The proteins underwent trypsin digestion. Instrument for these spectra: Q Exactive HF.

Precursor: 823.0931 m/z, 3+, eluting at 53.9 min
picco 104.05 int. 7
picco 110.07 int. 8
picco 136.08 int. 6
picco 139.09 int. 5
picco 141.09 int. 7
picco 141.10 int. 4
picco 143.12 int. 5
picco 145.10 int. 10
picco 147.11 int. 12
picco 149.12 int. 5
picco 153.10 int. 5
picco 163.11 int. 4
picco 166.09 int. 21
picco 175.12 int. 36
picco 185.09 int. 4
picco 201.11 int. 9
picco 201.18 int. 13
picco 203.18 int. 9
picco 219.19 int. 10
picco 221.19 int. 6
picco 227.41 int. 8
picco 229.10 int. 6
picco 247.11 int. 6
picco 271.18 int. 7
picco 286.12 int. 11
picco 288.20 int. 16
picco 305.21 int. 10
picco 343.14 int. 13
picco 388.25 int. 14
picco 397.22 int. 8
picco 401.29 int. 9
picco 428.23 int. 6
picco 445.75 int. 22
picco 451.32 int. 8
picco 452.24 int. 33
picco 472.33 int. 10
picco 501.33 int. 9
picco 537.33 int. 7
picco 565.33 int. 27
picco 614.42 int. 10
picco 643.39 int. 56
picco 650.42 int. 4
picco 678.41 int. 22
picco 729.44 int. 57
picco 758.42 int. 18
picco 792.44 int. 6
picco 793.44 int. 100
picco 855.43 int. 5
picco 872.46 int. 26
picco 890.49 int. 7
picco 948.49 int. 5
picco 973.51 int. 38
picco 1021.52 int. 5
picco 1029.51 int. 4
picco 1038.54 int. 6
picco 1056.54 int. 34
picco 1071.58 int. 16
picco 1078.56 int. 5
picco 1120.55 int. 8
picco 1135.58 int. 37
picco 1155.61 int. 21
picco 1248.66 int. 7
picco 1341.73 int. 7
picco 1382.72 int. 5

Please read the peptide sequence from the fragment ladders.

With a charge of 3+, the precursor at m/z 823.0931 amounts to 2466.257 Da as a neutral molecule.

From the C-terminus, the y series, with water plus one proton (19.018) as its origin:
y1 175.12: +156.10 = R
y2 288.20: +113.08 = L/I
y3 401.29: +113.09 = L/I
y4 472.33: +71.04 = A
y6 643.39: +171.06 = a gap that may be G + N (this step gives no order)
y7 758.42: +115.03 = D
y8 872.46: +114.04 = N
y9 973.51: +101.05 = T
y10 1120.55: +147.04 = M(+15.99)
Last y -> MH+ (whole peptide): 1346.71 = a stretch that the mass alone does not identify

From a start of one proton (1.007), the b ions read from the N-terminal end:
b1 452.24: +451.23 = M(+15.99) with the terminal +304.21
b2 565.33: +113.09 = L/I
b3 678.41: +113.08 = L/I
b4 793.44: +115.03 = D
b5 890.49: +97.05 = P
b6 1021.52: +131.03 = M
b(n) 1135.58: +114.06 = tentatively N, or G + G
b(n) 1248.66: +113.08 = L/I

b 1248.66 plus y 1120.55 differs from the neutral mass plus two protons by 99.06 = V

Putting the steps together: (+304.21)-M(+15.99)LLDPM(114.06 Da)LVM(+15.99)TND(171.06 Da)ALLR. This is not a full sequence. L stands for leucine or isoleucine, which have the same mass.

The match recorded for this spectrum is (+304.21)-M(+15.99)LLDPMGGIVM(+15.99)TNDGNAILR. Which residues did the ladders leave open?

Gap 114.06 -> GG (114.043)
Gap 171.06 -> GN (171.064)
Total: 2466.259 Da calculated, 2466.257 Da from the precursor.

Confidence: 0.99
Marked peaks: imm(M) at 104.05; y1 at 175.12; PM-28 internal at 201.11; PM internal at 229.10; VM(+15.99) internal at 247.11; y2-17 at 271.18; PMG internal at 286.12; y2 at 288.20; tag ion at 305.21; PMGG internal at 343.14; y3 at 401.29; b1 at 452.24; y4 at 472.33; b2-64 at 501.33; a2 at 537.33; b2 at 565.33; b3-64 at 614.42; y6 at 643.39; a3 at 650.42; b3 at 678.41; b4-64 at 729.44; y7 at 758.42; b4 at 793.44; y8-17 at 855.43; y8 at 872.46; b5 at 890.49; y9 at 973.51; b6 at 1021.52; y10-64 at 1056.54; b8-64 at 1071.58; b7 at 1078.56; y10 at 1120.55; b8 at 1135.58; y11-64 at 1155.61; b9 at 1248.66